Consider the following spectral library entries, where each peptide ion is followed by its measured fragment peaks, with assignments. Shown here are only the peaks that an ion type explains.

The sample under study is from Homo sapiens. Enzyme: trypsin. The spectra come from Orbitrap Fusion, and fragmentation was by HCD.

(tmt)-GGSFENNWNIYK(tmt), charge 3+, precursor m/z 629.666
[120.081, 7.3] immonium F, [136.076, 4.4] immonium Y, [159.092, 59.9] immonium W
[230.170, 16.4] tag ion, [301.130, 5.0] int NW, [376.275, 41.5] y(1)
[431.245, 12.6] b(3), [539.339, 100.0] y(2), [550.318, 6.8] a(4)
[578.314, 25.4] b(4), [623.988, 6.3] precursor-NH3+++, [652.423, 32.8] y(3)
[679.360, 4.8] a(5), [707.357, 34.9] b(5), [749.440, 9.9] y(4)-NH3
[766.470, 42.8] y(4), [821.401, 32.6] b(6), [907.449, 12.0] a(7)
[918.420, 8.3] b(7)-NH3, [935.442, 63.0] b(7), [1121.520, 4.0] b(8)
[1235.562, 5.7] b(9)
Estimated confidence: almost certain, 99%

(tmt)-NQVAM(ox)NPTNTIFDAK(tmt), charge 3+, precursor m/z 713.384
[171.113, 5.1] int VA, [198.087, 4.1] int TN-H2O, [199.108, 4.1] int PT
[216.098, 7.6] int TN, [230.170, 14.6] tag ion, [262.086, 4.6] int M(ox)N
[295.140, 5.3] int NPT-H2O, [313.151, 6.7] int NPT, [376.275, 20.8] y(1)
[414.197, 4.5] int PTNT, [447.313, 48.5] y(2), [472.271, 14.5] b(2)
[543.346, 6.1] a(3), [562.340, 35.3] y(3), [571.340, 25.5] b(3)
[642.377, 36.2] b(4), [709.409, 100.0] y(4), [725.415, 9.9] b(5)-CH4SO
[789.414, 26.7] b(5), [822.495, 18.5] y(5), [839.458, 21.3] b(6)-CH4SO
[875.460, 4.5] a(6), [903.456, 53.7] b(6), [923.541, 11.2] y(6)
[1020.560, 5.0] y(7)-NH3, [1037.580, 13.6] y(7), [1101.557, 8.0] b(8)
Estimated confidence: almost certain, 99%

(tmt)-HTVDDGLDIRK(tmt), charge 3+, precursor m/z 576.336
[110.071, 18.0] immonium H, [230.170, 51.3] tag ion, [323.234, 100.0] y(3)++
[367.228, 15.1] b(1), [376.276, 15.0] y(1), [465.799, 26.4] y(6)++
[523.314, 12.1] y(7)++, [682.372, 16.8] b(4), [797.401, 22.2] b(5)
[1082.530, 36.1] b(8)
Estimated confidence: almost certain, 99%

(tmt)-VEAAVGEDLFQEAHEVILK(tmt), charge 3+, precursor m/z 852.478
[110.071, 34.8] immonium H, [120.081, 19.3] immonium F, [230.170, 23.5] tag ion
[267.109, 11.3] int HE, [302.098, 13.5] int GED, [329.238, 13.4] b(1)
[338.146, 11.7] int EAH, [376.275, 45.8] y(1), [458.281, 15.8] b(2)
[484.311, 23.4] y(6)++, [489.360, 57.6] y(2), [529.319, 13.2] b(3)
[600.355, 41.7] b(4), [602.444, 62.7] y(3), [699.424, 54.9] b(5)
[701.512, 79.6] y(4), [756.446, 11.9] b(6), [830.556, 78.3] y(5)
[846.474, 10.4] precursor-H2O+++, [846.805, 18.4] precursor-NH3+++, [863.436, 24.6] b(14)++
[885.488, 19.4] b(7), [927.958, 41.0] b(15)++, [967.614, 52.4] y(6)
[977.492, 21.3] b(16)++, [1000.515, 100.0] b(8), [1034.037, 9.6] b(17)++
[1038.651, 26.5] y(7), [1113.599, 59.6] b(9), [1167.693, 19.3] y(8)
[1260.666, 32.6] b(10), [1388.723, 10.9] b(11), [1517.767, 23.5] b(12)
[1588.807, 28.1] b(13)
Estimated confidence: almost certain, 99%

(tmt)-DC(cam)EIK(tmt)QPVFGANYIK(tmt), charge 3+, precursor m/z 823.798
[230.170, 89.3] tag ion, [345.197, 22.8] b(1), [376.275, 64.2] y(1)
[489.358, 24.7] y(2), [552.810, 43.5] b(5)++, [616.839, 100.0] b(6)++
[634.270, 20.4] b(3), [652.427, 20.9] y(3), [714.900, 82.0] b(8)++
[747.356, 16.9] b(4), [766.468, 21.4] y(4), [788.433, 33.2] b(9)++
[816.944, 28.5] b(10)++, [818.124, 37.4] precursor-NH3+++, [837.503, 18.8] y(5)
[894.526, 53.7] y(6), [909.484, 33.2] b(12)++, [991.017, 22.5] b(13)++
[1041.595, 73.7] y(7), [1232.667, 24.9] b(6), [1237.715, 59.6] y(9)
Estimated confidence: almost certain, 99%